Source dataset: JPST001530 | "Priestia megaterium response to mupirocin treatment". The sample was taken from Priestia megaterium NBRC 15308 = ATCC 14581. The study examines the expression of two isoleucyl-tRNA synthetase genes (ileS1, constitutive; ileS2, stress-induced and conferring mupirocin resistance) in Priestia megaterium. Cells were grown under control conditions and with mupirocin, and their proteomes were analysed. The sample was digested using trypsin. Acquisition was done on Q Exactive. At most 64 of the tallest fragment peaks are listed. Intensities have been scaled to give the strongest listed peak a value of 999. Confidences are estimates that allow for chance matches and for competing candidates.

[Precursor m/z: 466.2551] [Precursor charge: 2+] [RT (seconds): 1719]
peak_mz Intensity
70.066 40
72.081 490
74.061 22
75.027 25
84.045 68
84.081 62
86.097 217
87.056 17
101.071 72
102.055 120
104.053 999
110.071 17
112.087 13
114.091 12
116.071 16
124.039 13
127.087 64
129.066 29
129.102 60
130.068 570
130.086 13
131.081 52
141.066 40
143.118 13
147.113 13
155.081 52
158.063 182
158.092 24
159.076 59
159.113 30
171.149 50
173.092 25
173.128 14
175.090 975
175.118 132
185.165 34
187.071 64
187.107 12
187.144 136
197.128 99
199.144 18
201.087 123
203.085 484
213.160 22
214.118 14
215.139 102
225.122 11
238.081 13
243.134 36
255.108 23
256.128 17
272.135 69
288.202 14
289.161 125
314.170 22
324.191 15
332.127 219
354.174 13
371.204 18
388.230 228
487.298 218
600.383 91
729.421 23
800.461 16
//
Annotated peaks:
104.053,M immonium
175.090,a2
72.081,V immonium
203.085,b2
388.230,y3
332.127,b3
487.298,y4
86.097,L/I immonium
175.118,y1
289.161,y2
201.087,internal-AE
102.055,E immonium
215.139,internal-EI-CO
600.383,y5
272.135,y2-NH3
84.045,E-H2O immonium
171.149,internal-VV-CO
243.134,internal-EI
185.165,internal-IV-CO
173.092,internal-AE-CO
158.092,y1-NH3
729.421,y6
314.170,internal-AEI
213.160,internal-IV
371.204,y3-NH3
199.144,internal-VV
87.056,N immonium
800.461,y7
214.118,internal-VN
112.087,R-NH3 immonium
225.122,internal-EI-H2O
Assignment: MAEIVVNR - confident, 99%
Calculated monoisotopic mass: 930.4957 Da
Precursor error: -0.0 ppm
Intensity explained: 73%
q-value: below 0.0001
Taxon: Priestia megaterium
Measured neutral mass: 930.496 Da
Stretches of unproven order: none